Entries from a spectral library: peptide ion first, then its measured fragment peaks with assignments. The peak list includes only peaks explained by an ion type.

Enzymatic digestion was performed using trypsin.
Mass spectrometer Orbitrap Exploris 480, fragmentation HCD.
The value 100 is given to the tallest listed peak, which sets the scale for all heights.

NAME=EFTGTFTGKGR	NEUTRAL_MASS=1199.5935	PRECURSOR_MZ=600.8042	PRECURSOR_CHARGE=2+
peak & m/z & Int. & label \\
1 & 969.468 & 42 & b9 \\
2 & 924.490 & 100 & y9 \\
3 & 823.441 & 70 & y8 \\
4 & 766.427 & 27 & y7 \\
5 & 665.376 & 52 & y6 \\
6 & 591.795 & 78 & p-H2O^2 \\
7 & 518.306 & 39 & y5 \\
8 & 485.243 & 37 & b9^2 \\
9 & 462.749 & 53 & y9^2 \\
10 & 453.744 & 15 & y9-H2O^2 \\
11 & 417.256 & 28 & y4 \\
12 & 412.222 & 19 & y8^2 \\
13 & 277.117 & 29 & b2 \\
14 & 259.109 & 17 & b2-H2O \\
15 & 249.123 & 85 & a2 \\
16 & 175.119 & 44 & y1 \\
17 & 120.081 & 31 & F immonium \\
18 & 102.055 & 25 & a1 \\
Confidence: 0.99

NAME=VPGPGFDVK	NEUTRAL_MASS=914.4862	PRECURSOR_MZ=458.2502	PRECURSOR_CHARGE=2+
peak & m/z & Int. & label \\
1 & 816.423 & 30 & y8 \\
2 & 719.371 & 70 & y7 \\
3 & 670.314 & 16 & b7 \\
4 & 662.349 & 34 & y6 \\
5 & 571.251 & 37 & int(PGPGFD) \\
6 & 565.300 & 9 & y5 \\
7 & 417.175 & 23 & int(PGFD) \\
8 & 408.715 & 100 & y8^2 \\
9 & 331.678 & 20 & y6^2 \\
10 & 254.150 & 4 & b3 \\
11 & 246.181 & 72 & y2 \\
12 & 228.171 & 5 & y2-H2O \\
13 & 197.128 & 14 & b2 \\
14 & 169.133 & 23 & a2 \\
15 & 147.113 & 47 & y1 \\
16 & 130.086 & 18 & y1-NH3 \\
17 & 129.102 & 98 & y1-H2O \\
18 & 120.081 & 26 & F immonium \\
Confidence: 0.99

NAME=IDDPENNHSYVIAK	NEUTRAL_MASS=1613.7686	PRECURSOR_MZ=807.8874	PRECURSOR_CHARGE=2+
peak & m/z & Int. & label \\
1 & 1468.666 & 5 & b13 \\
2 & 1397.637 & 11 & b12 \\
3 & 1284.547 & 18 & b11 \\
4 & 1271.637 & 10 & y11 \\
5 & 1267.526 & 4 & b11-NH3 \\
6 & 1185.486 & 7 & b10 \\
7 & 1174.588 & 5 & y10 \\
8 & 1045.540 & 10 & y9 \\
9 & 1022.410 & 3 & b9 \\
10 & 935.384 & 4 & b8 \\
11 & 931.498 & 7 & y8 \\
12 & 817.454 & 9 & y7 \\
13 & 799.379 & 15 & p-NH3^2 \\
14 & 798.884 & 5 & p-H2O^2 \\
15 & 751.849 & 12 & y13^2+i \\
16 & 751.348 & 10 & y13^2 \\
17 & 742.836 & 3 & y13-NH3^2 \\
18 & 693.835 & 26 & y12^2 \\
19 & 685.324 & 6 & y12-NH3^2 \\
20 & 680.398 & 9 & y6 \\
21 & 642.777 & 4 & b11^2 \\
22 & 636.322 & 100 & y11^2 \\
23 & 627.811 & 10 & y11-NH3^2 \\
24 & 627.317 & 3 & y11-H2O^2 \\
25 & 593.359 & 3 & y5 \\
26 & 593.248 & 4 & b10^2 \\
27 & 587.799 & 3 & y10^2 \\
28 & 570.237 & 4 & b5 \\
29 & 523.275 & 4 & y9^2 \\
30 & 430.302 & 6 & y4 \\
31 & 344.145 & 12 & b3 \\
32 & 341.145 & 3 & int(PEN) \\
33 & 331.233 & 18 & y3 \\
34 & 229.118 & 7 & b2 \\
35 & 227.102 & 5 & int(PE) \\
36 & 218.149 & 45 & y2 \\
37 & 201.123 & 5 & a2 \\
38 & 200.139 & 6 & y2-H2O \\
39 & 147.113 & 29 & y1 \\
40 & 136.075 & 3 & Y immonium \\
41 & 130.086 & 10 & y1-NH3 \\
42 & 129.102 & 21 & y1-H2O \\
Confidence: 0.99

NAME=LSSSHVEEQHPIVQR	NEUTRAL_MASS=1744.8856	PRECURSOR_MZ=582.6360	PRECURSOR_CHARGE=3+
peak & m/z & Int. & label \\
1 & 997.457 & 26 & b9 \\
2 & 869.395 & 9 & b8 \\
3 & 816.908 & 21 & y14^2 \\
4 & 773.391 & 21 & y13^2 \\
5 & 749.442 & 10 & y6 \\
6 & 729.875 & 11 & y12^2 \\
7 & 686.359 & 17 & y11^2 \\
8 & 617.830 & 20 & y10^2 \\
9 & 612.382 & 100 & y5 \\
10 & 576.632 & 14 & p-H2O^3 \\
11 & 567.761 & 12 & b10^2 \\
12 & 544.940 & 39 & y14^3 \\
13 & 515.930 & 21 & y13^3 \\
14 & 515.331 & 8 & y4 \\
15 & 486.919 & 9 & y12^3 \\
16 & 402.245 & 14 & y3 \\
17 & 375.224 & 10 & y6^2 \\
18 & 306.694 & 35 & y5^2 \\
19 & 201.123 & 9 & b2 \\
20 & 183.113 & 7 & b2-H2O \\
21 & 175.119 & 23 & y1 \\
22 & 173.128 & 12 & a2 \\
23 & 110.071 & 65 & H immonium \\
24 & 101.071 & 8 & Q immonium \\
Confidence: 0.99

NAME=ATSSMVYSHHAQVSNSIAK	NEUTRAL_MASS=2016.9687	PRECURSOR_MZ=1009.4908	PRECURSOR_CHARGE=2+
peak & m/z & Int. & label \\
1 & 1600.728 & 7 & b15 \\
2 & 1540.786 & 17 & y14 \\
3 & 1441.717 & 53 & y13 \\
4 & 1399.642 & 29 & b13 \\
5 & 1300.572 & 22 & b12 \\
6 & 1278.651 & 52 & y12 \\
7 & 1191.622 & 40 & y11 \\
8 & 1172.508 & 22 & b11 \\
9 & 1101.475 & 30 & b10 \\
10 & 1054.562 & 65 & y10 \\
11 & 1000.983 & 100 & p-NH3^2 \\
12 & 1000.488 & 49 & p-H2O^2 \\
13 & 964.420 & 20 & b9 \\
14 & 946.412 & 17 & b9-H2O \\
15 & 936.434 & 44 & b18^2 \\
16 & 923.448 & 19 & y17^2 \\
17 & 917.502 & 48 & y9 \\
18 & 900.918 & 23 & b17^2 \\
19 & 891.915 & 32 & b17-H2O^2 \\
20 & 879.932 & 11 & y16^2 \\
21 & 846.467 & 22 & y8 \\
22 & 844.376 & 49 & b16^2 \\
23 & 835.371 & 52 & b16-H2O^2 \\
24 & 809.341 & 8 & b8-H2O \\
25 & 800.861 & 17 & b15^2 \\
26 & 792.351 & 9 & b15-NH3^2 \\
27 & 791.856 & 8 & b15-H2O^2 \\
28 & 770.894 & 17 & y14^2 \\
29 & 740.327 & 8 & b7 \\
30 & 721.359 & 28 & y13^2 \\
31 & 718.405 & 25 & y7 \\
32 & 700.322 & 16 & b13^2 \\
33 & 650.791 & 11 & b12^2 \\
34 & 639.827 & 8 & y12^2 \\
35 & 619.340 & 48 & y6 \\
36 & 577.262 & 17 & b6 \\
37 & 559.253 & 17 & b6-H2O \\
38 & 532.314 & 12 & y5 \\
39 & 478.194 & 16 & b5 \\
40 & 460.184 & 18 & b5-H2O \\
41 & 418.265 & 17 & y4 \\
42 & 402.198 & 17 & int(SNSI) \\
43 & 347.156 & 7 & b4 \\
44 & 331.233 & 14 & y3 \\
45 & 329.145 & 13 & b4-H2O \\
46 & 218.149 & 39 & y2 \\
47 & 173.092 & 7 & b2 \\
48 & 147.112 & 12 & y1 \\
49 & 129.102 & 12 & y1-H2O \\
Confidence: 0.99